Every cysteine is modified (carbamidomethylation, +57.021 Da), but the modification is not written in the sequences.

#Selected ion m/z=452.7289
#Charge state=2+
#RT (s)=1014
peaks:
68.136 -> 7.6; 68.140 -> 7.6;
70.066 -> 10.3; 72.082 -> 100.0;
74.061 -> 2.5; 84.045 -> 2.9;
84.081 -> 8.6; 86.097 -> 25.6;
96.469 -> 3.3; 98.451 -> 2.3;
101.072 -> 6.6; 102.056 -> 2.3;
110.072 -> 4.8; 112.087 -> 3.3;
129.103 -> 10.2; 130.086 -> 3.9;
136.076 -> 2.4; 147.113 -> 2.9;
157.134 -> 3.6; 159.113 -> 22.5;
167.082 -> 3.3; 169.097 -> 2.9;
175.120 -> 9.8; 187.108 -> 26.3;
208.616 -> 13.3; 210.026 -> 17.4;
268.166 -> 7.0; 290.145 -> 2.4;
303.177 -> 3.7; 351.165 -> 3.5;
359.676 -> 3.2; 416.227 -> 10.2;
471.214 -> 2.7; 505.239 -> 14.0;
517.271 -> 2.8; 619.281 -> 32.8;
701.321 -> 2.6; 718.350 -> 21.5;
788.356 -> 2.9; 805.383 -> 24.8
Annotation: y1 = 175.12 | y2 = 290.15 | y4 = 505.24 | y5 = 619.28 | y6 = 718.35 | y6(2+) = 359.68 | y7 = 805.38 | b2 = 187.11 | y6-NH3 = 701.32 | y6-NH3(2+) = 351.17 | y7-NH3 = 788.36 | b2-H2O = 169.10 | b3-H2O = 268.17 | a2 = 159.11 | Imm-V = 72.08 | Imm-Q-NH3 = 84.05 | Imm-Q = 101.07 | Imm-R-NH3 = 112.09
Leading candidate: VSVNSQDR [99%]
Modified residues: none; Precursor error: +2.5 ppm; Intensity explained: 66%; Bonds covered: 6 of 7; Precursor neutral mass: 903.443 Da

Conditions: Organisms in this study: Caenorhabditis briggsae and Pristionchus pacificus. Sample details: material: whole animals (gravid adults); genotype: wild type; treatment: IgG control (rabbit IgG); time: adult; extract: immunoprecipitation. Proteins were proteolysed with trypsin. The instrument in this experiment was Q Exactive Plus; ions were fragmented by HCD.